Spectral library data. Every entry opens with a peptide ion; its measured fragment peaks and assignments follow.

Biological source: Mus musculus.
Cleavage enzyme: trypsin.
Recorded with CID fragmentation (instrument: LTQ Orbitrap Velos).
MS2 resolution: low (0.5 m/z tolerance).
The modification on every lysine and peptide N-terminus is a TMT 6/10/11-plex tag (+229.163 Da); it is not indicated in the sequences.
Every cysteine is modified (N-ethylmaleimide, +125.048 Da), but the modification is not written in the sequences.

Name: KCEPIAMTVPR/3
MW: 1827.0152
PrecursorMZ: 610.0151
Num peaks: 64
255.1 90 y2-NH3
376.4 121
458.9 523
459.7 87
472.6 737
473.3 563 b3(2+)
521.1 166
521.9 110
530.5 65
536.5 100
539.4 80
540.3 74
546.4 71
557.4 63
564.1 380
578.1 685 b5(2+)
582.4 112
586.7 71
587.4 90 b1
588.8 155
589.7 74
592.3 174
594.3 104
595.5 325
596.4 114
597.5 114
598.5 115
599.6 129
601.4 250
603.2 101 y5
604.3 341 prec-H2O(3+)
613.5 86 b6(2+)
627.7 106
665.3 63
674.3 224 y6
675.3 145
678.8 134 b7(2+)
679.4 240
700.2 77
707.6 135
715.6 104
720.7 593
721.6 74
729.7 333 b8(2+)
730.5 73
731.5 70
756.7 83
760.6 112
761.5 78
769.7 123
770.4 169
778.7 82
779.5 107
787.5 62
788.5 69
800.5 115
828.3 72
829.1 64
836.1 964
837.2 999
838.0 555
884.5 477 y8
885.4 326 y8 M+1
886.4 104
Estimated probability: 99%

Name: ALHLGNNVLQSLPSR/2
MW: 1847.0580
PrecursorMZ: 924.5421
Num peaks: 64
301.1 162 b1
359.1 193 y3
414.3 255 b2
524.7 161
551.2 499 b3
572.5 145
630.4 167
664.4 287 b4
718.0 254 y13(2+)
800.4 154 y7
813.6 139
845.5 156
846.7 182
853.1 486
854.2 178
855.3 161
866.1 195
867.0 381
880.4 212
881.4 334
883.8 227
884.7 159
888.8 150
892.5 350
893.5 306
894.4 237
895.4 172
899.5 163 y8
902.4 244
903.1 602
904.2 165
906.7 167
907.5 357
908.6 142
909.7 363
915.7 571 prec-H2O(2+)
916.6 300
958.8 180
1013.6 138 y9
1048.4 209 b8
1127.5 161 y10
1161.7 181 b9
1184.5 999 y11
1185.5 224 y11 M+1
1262.7 140
1276.5 173
1297.6 596 y12
1298.7 198 y12 M+1
1299.8 145
1307.7 146
1308.7 175
1434.6 545 y13
1455.6 183
1471.7 191 b12-H2O
1489.7 310 b12
1505.7 208
1507.6 173
1547.7 187 y14
1618.7 195
1689.7 136
1690.8 183
1691.8 277
1692.8 295
1693.8 174
Estimated probability: 99%

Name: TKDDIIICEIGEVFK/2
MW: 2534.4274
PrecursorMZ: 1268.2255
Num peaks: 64
376.4 80 y1
459.7 67
523.4 256 y2
622.5 201 y3
688.5 110 b2
802.5 90
803.5 599 b3
804.5 106 b3 M+1
808.2 556 y5 or b9(2+)
864.4 82 b10(2+)
893.1 105 b11(2+)
918.5 999 b4
919.5 178 b4 M+1
921.5 322 y6
922.6 68 y6 M+1
957.4 223
958.1 67
1007.2 69 b13(2+)
1030.8 66
1031.6 276 b5
1050.6 122 y7
1103.3 111 y14(2+)
1109.6 97
1116.5 92 a6
1144.7 425 b6
1145.7 81 b6 M+1
1181.3 143
1182.1 108
1188.7 303
1189.8 388
1190.8 415
1191.8 163
1220.9 80
1237.0 101
1246.2 152
1250.2 69
1257.8 156 b7
1259.1 183 prec-H2O(2+)
1278.6 343 y8
1279.7 101 y8 M+1
1326.5 116
1384.2 77
1391.7 429 y9
1392.7 96 y9 M+1
1396.8 87
1404.1 70
1504.7 238 y10
1505.7 120 y10 M+1
1507.0 82
1516.8 73
1614.8 353 b9
1615.8 70 b9 M+1
1617.9 783 y11
1618.8 246 y11 M+1
1619.9 92
1727.9 285 b10
1729.0 86 b10 M+1
1732.8 722 y12
1733.9 226 y12 M+1
1734.9 122
1784.8 69 b11
1847.8 115 y13
1913.9 389 b12
1914.8 97 b12 M+1
Estimated probability: 99%

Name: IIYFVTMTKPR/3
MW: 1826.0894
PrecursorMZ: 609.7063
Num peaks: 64
230.1 167
255.1 36
272.2 69 y2
315.3 78
343.2 114 b1
376.3 103
431.3 44 y5(2+)
433.3 116 b5(2+)
441.3 45
455.1 50
456.3 113 b2
474.9 51 b6-H2O(2+)
481.8 82 y6(2+)
483.9 50 b6(2+)
521.3 53
531.4 56 y7(2+)
559.4 64
577.8 56
589.0 42
594.9 246
595.5 209
597.8 90
603.7 233 prec-H2O(3+)
604.6 58
619.4 140 b3
629.4 43 y3
654.3 36
670.6 58
684.0 57
686.4 203 y9(2+)
692.4 40
697.9 166
713.5 54 y4-NH3
726.6 37
727.5 89
730.5 106 y4
743.1 560 y10(2+)
756.5 34
764.5 87
766.5 269 b4
767.5 54 b4 M+1
769.4 191 b9-H2O(2+)
770.5 36
778.5 254 b9(2+)
779.1 87
790.4 33
799.6 198
800.5 47
826.7 87
827.8 84
835.3 610
836.2 999
837.0 465
837.7 150
861.5 77 y5
865.5 143 b5
866.5 33 b5 M+1
919.3 42
945.5 39 y6-NH3
948.5 36
962.5 183 y6
966.5 50 b6
1061.6 57 y7
1208.7 32 y8
Estimated probability: 99%

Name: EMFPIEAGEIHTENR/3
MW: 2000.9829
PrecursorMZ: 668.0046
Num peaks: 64
289.1 223 y2
319.5 120
328.7 162 y5(2+)
340.1 125
367.8 241 b4(2+)
376.3 126
385.3 127 y6(2+)
418.2 97 y3
424.4 87 b5(2+)
478.3 151 y8(2+)
488.8 370 b6(2+)
489.5 52
490.3 107 b2
504.9 120 y9-H2O(2+) or y13(3+)
513.9 415 y9(2+)
519.3 485 y4
520.3 59 y4 M+1
524.3 240 b7(2+)
552.9 241 b8(2+)
569.4 129 y10-H2O(2+)
578.3 87 y10(2+)
597.3 82
611.4 51
617.4 71 b9(2+)
630.9 57
636.3 110
637.3 999 b3
638.4 214 b3 M+1
639.4 97
640.7 83
646.6 73
653.2 65
656.3 979 y5
657.2 131 y5 M+1
662.0 405 prec-H2O(3+)
689.6 53
728.5 65
742.4 411 b11(2+)
751.4 58 y6-H2O
765.2 50
769.4 310 y6
770.6 124 y6 M+1
793.0 195 b12(2+)
835.4 81
847.4 509 b5
848.5 388
849.3 51
857.5 441 b13(2+)
858.6 66
898.4 127 y7
914.5 102 b14(2+)
922.9 80
955.4 463 y8
956.4 98 y8 M+1
976.4 487 b6
977.5 101 b6 M+1
1026.5 208 y9
1047.5 154 b7
1104.5 68 b8
1155.4 214 y10
1156.4 71 y10 M+1
1233.5 321 b9
1234.5 73 b9 M+1
1346.6 202 b10
Estimated probability: 99%